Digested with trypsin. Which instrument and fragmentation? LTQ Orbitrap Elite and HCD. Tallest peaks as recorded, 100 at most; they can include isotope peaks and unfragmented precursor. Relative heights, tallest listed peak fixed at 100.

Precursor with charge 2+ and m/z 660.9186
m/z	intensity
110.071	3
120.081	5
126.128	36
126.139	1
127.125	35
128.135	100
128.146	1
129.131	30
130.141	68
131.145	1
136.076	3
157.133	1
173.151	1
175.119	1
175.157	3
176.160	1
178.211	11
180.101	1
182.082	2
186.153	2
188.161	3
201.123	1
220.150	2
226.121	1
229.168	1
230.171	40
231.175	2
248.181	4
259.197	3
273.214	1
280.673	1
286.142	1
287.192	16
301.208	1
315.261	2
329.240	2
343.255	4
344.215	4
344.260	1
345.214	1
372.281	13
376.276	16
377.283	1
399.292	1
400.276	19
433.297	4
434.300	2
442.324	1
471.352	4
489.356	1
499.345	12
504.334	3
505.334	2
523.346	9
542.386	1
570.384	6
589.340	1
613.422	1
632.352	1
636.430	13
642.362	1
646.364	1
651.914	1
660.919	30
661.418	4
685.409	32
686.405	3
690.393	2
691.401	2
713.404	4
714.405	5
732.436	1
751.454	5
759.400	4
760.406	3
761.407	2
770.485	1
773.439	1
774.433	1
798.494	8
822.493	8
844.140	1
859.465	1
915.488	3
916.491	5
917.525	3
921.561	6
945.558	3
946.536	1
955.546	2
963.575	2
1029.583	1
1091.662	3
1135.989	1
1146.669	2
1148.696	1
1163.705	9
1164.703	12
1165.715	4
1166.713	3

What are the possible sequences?
(tmt)-GIVADLFK(tmt)
Match probability: 0.99
Runners-up: none

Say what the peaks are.
y1 at 376.276; y2 at 523.346; y3 at 636.430; y4 at 751.454; y5 at 822.493; y6 at 921.561; b1 at 287.192; b2 at 400.276; b3 at 499.345; b4 at 570.384; b5 at 685.409; b6 at 798.494; b7 at 945.558; y2-18 at 505.334; a1 at 259.197; a2 at 372.281; a3 at 471.352; a4 at 542.386; precursor-18^2 at 651.914; precursor^2 at 660.919; int(VAD) at 286.142; F immonium at 120.081; cleaved tag at 230.171; reporter at 126.128; reporter at 127.125; reporter at 128.135; reporter at 129.131; reporter at 130.141; reporter at 131.145; cleaved tag iso1 at 231.175; precursor^2 iso1 at 661.418

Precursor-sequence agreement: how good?
The error is +0.6 ppm, given a calculated m/z of 660.9182.

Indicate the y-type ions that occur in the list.
y1, y2, y3, y4, y5 and y6.

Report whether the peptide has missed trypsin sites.
Zero.